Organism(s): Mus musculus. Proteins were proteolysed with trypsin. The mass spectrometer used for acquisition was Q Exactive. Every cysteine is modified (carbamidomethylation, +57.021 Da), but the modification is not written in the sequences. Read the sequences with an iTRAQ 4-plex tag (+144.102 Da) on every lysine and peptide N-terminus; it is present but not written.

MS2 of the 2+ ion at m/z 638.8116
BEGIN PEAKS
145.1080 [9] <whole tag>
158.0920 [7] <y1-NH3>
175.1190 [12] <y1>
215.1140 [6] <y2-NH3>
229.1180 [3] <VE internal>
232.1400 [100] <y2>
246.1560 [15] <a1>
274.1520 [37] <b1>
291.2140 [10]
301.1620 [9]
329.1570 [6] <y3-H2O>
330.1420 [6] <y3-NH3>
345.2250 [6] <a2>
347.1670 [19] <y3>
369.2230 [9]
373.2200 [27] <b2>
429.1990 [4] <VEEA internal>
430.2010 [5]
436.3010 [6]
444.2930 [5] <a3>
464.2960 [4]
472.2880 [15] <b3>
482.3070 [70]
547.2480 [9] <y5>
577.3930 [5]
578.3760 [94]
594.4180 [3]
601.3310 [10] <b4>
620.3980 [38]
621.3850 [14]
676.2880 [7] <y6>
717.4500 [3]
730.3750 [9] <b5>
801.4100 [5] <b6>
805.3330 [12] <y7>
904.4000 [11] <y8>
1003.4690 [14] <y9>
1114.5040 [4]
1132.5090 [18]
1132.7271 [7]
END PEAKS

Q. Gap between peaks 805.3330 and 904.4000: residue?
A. A gap of 99.0670 fits valine (V), residue mass 99.0684.

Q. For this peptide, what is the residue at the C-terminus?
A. Arginine, written R.

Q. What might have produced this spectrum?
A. EVVEEAEN(+0.98)GR
Estimated confidence: near certain, 99%

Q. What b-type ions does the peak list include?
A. b1, b2, b3, b4, b5 and b6.

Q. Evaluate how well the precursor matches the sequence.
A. Theory gives m/z 638.8105; the error is then +1.7 ppm.